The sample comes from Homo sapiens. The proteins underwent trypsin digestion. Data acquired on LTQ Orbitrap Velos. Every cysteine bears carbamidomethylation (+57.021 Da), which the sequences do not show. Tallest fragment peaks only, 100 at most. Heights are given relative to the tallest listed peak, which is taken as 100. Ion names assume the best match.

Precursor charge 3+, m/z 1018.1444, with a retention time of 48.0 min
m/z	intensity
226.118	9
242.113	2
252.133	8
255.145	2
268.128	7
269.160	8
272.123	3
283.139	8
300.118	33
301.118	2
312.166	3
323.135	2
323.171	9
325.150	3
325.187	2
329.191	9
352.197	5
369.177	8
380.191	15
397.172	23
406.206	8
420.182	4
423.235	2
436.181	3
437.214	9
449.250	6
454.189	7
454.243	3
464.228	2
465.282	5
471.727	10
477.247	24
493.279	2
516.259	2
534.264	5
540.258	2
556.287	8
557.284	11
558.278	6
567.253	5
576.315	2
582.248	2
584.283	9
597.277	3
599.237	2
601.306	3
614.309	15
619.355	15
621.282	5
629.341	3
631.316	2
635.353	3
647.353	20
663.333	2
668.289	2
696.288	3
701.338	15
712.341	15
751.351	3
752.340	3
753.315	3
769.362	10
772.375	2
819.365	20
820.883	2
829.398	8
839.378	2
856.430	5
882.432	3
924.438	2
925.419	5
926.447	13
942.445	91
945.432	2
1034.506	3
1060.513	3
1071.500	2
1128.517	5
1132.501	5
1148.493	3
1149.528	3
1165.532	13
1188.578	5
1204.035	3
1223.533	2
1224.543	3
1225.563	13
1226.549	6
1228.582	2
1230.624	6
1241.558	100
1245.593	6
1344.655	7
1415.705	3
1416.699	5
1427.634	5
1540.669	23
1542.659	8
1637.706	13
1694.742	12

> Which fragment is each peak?
y3 +GPR: 329.19
y5 +PM: 557.28
y6 +G: 614.31
y7 +S: 701.34
y8 +A: 772.38
y9 +G: 829.40
y10 +P[+15.9949]: 942.45
y10++: 471.73
y12 +GE: 1128.52
y13 +P[+15.9949]: 1241.56
y13++: 621.28
y15 +GE: 1427.63
y16 +P[+15.9949]: 1540.67
y17 +P: 1637.71
y17++: 819.37
y18 +G: 1694.74
b4: 325.19
b7 +PPG: 576.32
b8 +A: 647.35
b14: 1230.62
b16 +QG: 1415.71
y2-NH3: 255.15
y3-NH3: 312.17
y5-NH3: 540.26
y6-NH3: 597.28
y10-H2O: 924.44
y10-NH3: 925.42
y13-NH3: 1224.54
b8-H2O: 629.34
a8: 619.36
int PQ: 226.12
int P[+15.9949]GA: 242.11
int PGP: 252.13
int GPP[+15.9949]: 268.13
int GPQ: 283.14
int P[+15.9949]GE: 300.12
int PPGA: 323.17
int GPP[+15.9949]G: 325.15
int PGPQ: 380.19
int PP[+15.9949]GE: 397.17
int PGPPG: 406.21
int PGPQG: 437.21
int PGPPGA: 477.25
int PGPQGF: 584.28
b16 13C: 1416.70

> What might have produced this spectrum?
GLPGPPGAPGPQGFQGPP[+15.9949]GEP[+15.9949]GEP[+15.9949]GASGPMGPR (confidence 90%)

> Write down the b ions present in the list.
b4, b7, b8, b14 and b16.